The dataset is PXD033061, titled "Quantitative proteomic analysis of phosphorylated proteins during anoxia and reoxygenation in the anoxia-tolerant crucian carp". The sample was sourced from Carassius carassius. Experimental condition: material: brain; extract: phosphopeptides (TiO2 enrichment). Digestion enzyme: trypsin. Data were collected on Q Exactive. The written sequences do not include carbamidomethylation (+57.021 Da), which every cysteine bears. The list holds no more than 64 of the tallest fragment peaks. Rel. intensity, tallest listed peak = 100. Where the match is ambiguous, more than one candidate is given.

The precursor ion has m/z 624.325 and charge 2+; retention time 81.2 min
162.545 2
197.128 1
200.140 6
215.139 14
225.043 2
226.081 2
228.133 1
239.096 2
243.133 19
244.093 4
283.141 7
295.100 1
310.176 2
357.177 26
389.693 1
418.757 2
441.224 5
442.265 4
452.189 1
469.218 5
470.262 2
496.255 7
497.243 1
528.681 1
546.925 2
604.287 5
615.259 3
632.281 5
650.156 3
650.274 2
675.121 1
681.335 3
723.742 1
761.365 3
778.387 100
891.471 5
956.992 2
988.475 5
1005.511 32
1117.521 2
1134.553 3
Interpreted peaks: 200.140 [int(NL-CO)], 215.139 [a2], 226.081 [int(EN-H2O)], 228.133 [int(NL)], 243.133 [b2], 244.093 [int(EN)], 283.141 [int(PAN)], 310.176 [y2], 357.177 [b3], 389.693 [y6++], 442.265 [a4], 469.218 [int(PANW)], 470.262 [b4], 496.255 [y3], 632.281 [int(PANWY)], 681.335 [y5], 761.365 [y6-NH3], 778.387 [y6], 891.471 [y7], 1005.511 [y8], 1117.521 [y9-NH3], 1134.553 [y9]
Ranking:
1. LENLPANWYK [confident]
Chemical formula: C59H86N14O16; Share of listed intensity explained: 86%; Bond coverage: 7 of 9; From protein: Polyglutamine-binding protein 1 (pqbp1, A0A6P6PXW1); Observed mass: 1246.635 Da; Residues whose order the peaks leave open: A6-N7, Y9-K10